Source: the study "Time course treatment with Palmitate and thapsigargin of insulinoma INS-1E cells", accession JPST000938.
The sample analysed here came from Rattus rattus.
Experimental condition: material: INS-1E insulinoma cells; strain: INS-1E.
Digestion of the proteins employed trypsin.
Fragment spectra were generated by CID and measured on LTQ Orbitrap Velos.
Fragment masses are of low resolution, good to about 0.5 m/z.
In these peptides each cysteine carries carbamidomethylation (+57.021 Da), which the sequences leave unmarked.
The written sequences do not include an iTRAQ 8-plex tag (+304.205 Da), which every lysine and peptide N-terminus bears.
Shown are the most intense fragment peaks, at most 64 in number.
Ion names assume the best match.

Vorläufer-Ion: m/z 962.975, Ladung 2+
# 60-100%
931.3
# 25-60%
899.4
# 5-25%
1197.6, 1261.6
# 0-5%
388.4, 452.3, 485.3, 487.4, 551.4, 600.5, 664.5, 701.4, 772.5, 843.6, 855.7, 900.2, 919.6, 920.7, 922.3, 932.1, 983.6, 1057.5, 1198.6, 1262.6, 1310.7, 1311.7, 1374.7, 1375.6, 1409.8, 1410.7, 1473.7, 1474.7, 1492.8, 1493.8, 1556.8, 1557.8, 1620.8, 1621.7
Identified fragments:
y3 +FYR	485.3
y5 +SE	701.4
y6 +A	772.5
y7 +A	843.6
y9 +DV	1057.5
y11 +GM(+15.99)	1261.6
y12 +I	1374.7
y13 +V	1473.7
b1 +M(+15.99)	452.3
b2 +V	551.4
b3 +I	664.5
b6 +GM(+15.99)D	983.6
b10	1311.7
y11 isotope	1262.6
y12 isotope	1375.6
y13 isotope	1474.7
Best hit: M(+15.99)VIGM(+15.99)DVAASEFYR (high)
Modified residues: oxidation on M1 and oxidation on M5
Chemical formula: C77[13C]7H133N20[15N]O26S2
Theoretical neutral mass: 1923.9377 Da
Matched intensity: 16%
Bonds covered: 10 of 13
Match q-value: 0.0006
Neutral mass: 1923.935 Da
Stretches of unproven order: G4-M5, F12-R14